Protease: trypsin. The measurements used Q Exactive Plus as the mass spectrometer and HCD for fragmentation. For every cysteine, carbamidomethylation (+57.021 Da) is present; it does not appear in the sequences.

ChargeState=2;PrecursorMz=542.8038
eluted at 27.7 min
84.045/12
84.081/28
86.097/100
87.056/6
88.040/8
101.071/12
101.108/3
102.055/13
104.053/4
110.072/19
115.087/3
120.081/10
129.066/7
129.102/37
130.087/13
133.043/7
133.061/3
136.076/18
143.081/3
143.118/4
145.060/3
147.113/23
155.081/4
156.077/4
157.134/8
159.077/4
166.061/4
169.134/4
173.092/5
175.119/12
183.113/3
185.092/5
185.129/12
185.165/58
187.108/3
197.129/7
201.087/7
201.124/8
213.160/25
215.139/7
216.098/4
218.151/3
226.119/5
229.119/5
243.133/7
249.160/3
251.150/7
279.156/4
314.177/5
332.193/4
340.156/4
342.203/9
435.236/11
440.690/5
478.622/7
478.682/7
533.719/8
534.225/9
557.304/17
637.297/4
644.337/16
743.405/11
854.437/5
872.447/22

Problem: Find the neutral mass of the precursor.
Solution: A neutral mass of 1083.593 Da follows from (m/z − 1.00728) × 2.

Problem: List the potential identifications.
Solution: VIEVSPQNAK (confidence 99%)

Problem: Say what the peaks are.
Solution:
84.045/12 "immonium E-H2O"
84.081/28 "immonium K-NH3"
86.097/100 "immonium L/I"
87.056/6 "immonium N"
88.040/8 "unassigned"
101.071/12 "immonium Q"
101.108/3 "immonium K"
102.055/13 "immonium E"
104.053/4 "unassigned"
110.072/19 "unassigned"
115.087/3 "unassigned"
120.081/10 "unassigned"
129.066/7 "unassigned"
129.102/37 "y1-H2O"
130.087/13 "y1-NH3"
133.043/7 "unassigned"
133.061/3 "unassigned"
136.076/18 "unassigned"
143.081/3 "unassigned"
143.118/4 "unassigned"
145.060/3 "unassigned"
147.113/23 "y1"
155.081/4 "unassigned"
156.077/4 "unassigned"
157.134/8 "unassigned"
159.077/4 "unassigned"
166.061/4 "unassigned"
169.134/4 "unassigned"
173.092/5 "unassigned"
175.119/12 "unassigned"
183.113/3 "unassigned"
185.092/5 "int. SP"
185.129/12 "unassigned"
185.165/58 "a2"
187.108/3 "int. VS"
197.129/7 "unassigned"
201.087/7 "unassigned"
201.124/8 "y2-NH3"
213.160/25 "b2"
215.139/7 "int. IE-CO"
216.098/4 "unassigned"
218.151/3 "y2"
226.119/5 "int. PQ"
229.119/5 "int. EV"
243.133/7 "int. IE"
249.160/3 "unassigned"
251.150/7 "unassigned"
279.156/4 "y5^2"
314.177/5 "unassigned"
332.193/4 "y3"
340.156/4 "unassigned"
342.203/9 "b3"
435.236/11 "unassigned"
440.690/5 "unassigned"
478.622/7 "unassigned"
478.682/7 "unassigned"
533.719/8 "unassigned"
534.225/9 "unassigned"
557.304/17 "y5"
637.297/4 "unassigned"
644.337/16 "y6"
743.405/11 "y7"
854.437/5 "y8-H2O"
872.447/22 "y8"